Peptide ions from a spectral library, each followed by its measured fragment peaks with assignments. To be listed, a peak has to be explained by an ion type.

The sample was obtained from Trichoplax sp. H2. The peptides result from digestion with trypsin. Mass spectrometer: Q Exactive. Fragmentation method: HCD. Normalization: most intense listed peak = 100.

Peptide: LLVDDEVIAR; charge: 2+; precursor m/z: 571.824
84.045	8	Imm-E-H2O
86.097	100	Imm-L/I
102.055	2	Imm-E
112.087	1	Imm-R-NH3
157.133	5	internal IA-CO
175.118	8	y1
185.128	2	internal IA
185.165	8	internal LV-CO
199.180	69	a2
201.123	7	internal EV-CO
213.160	2	internal LV
227.175	39	b2
229.117	2	internal EV
246.155	6	y2
359.238	3	y3
458.309	3	y4
459.173	2	internal VDDE
587.350	8	y5
702.376	16	y6
817.404	23	y7
916.475	28	y8
1029.548	2	y9
Confidence: firm

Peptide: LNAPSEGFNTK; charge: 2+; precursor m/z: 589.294
84.045	9	Imm-E-H2O
84.081	20	Imm-K-NH3
86.097	100	Imm-L/I
102.055	10	Imm-E
120.081	9	Imm-F
129.102	25	y1-H2O
130.086	11	y1-NH3
147.113	20	y1
158.093	3	internal NA-CO
159.076	11	internal EG-CO
169.060	4	internal EG-H2O
186.085	2	internal NA
187.071	12	internal EG
200.141	2	a2
211.106	9	b2-NH3
216.095	2	internal NT
228.134	36	b2
282.145	4	b3-NH3
299.169	5	b3
440.212	9	y8 2+
566.290	4	y5
782.365	5	y7
862.397	3	y8-NH3
950.444	4	y9
Confidence: good

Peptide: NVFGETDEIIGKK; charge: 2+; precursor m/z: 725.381
120.081	61	Imm-F
129.102	43	y1-H2O
130.086	9	y1-NH3
147.113	49	y1
186.123	100	a2
199.180	6	internal II-CO
214.117	38	b2
227.176	5	internal II
332.231	16	y3
361.189	7	b3
558.404	7	y5
618.824	11	y11 2+
903.514	8	y8
1089.564	24	y10
1236.641	37	y11
Confidence: firm

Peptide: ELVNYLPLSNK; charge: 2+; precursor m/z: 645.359
102.055	18	a1
129.102	39	y1-H2O
130.086	19	y1-NH3
136.076	100	Imm-Y
147.113	43	y1
215.139	57	a2
225.122	13	b2-H2O
243.133	25	b2
261.155	5	y2
348.188	7	y3
558.325	41	y5
671.403	12	y6
834.467	5	y7
948.512	14	y8
Confidence: firm

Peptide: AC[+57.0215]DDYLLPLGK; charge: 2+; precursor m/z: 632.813
129.102	36	y1-H2O
130.086	8	y1-NH3
133.043	6	Imm-C(cam)
136.075	25	Imm-Y
147.113	42	y1
204.080	20	a2
204.134	13	y2
232.074	20	b2
391.088	10	internal C[+57.0215]DD
414.269	100	y4
527.353	22	y5
640.435	9	y6
918.522	7	y8
Confidence: firm

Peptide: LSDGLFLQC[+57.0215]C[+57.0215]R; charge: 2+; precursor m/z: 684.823
101.071	11	Imm-Q
120.081	100	Imm-F
133.043	16	Imm-C(cam)
173.128	17	a2
175.119	27	y1
183.114	11	b2-H2O
201.124	35	b2
335.149	12	y2
345.177	13	a4
373.172	31	b4
495.180	29	y3
623.235	49	y4
736.324	57	y5
883.392	96	y6
Confidence: firm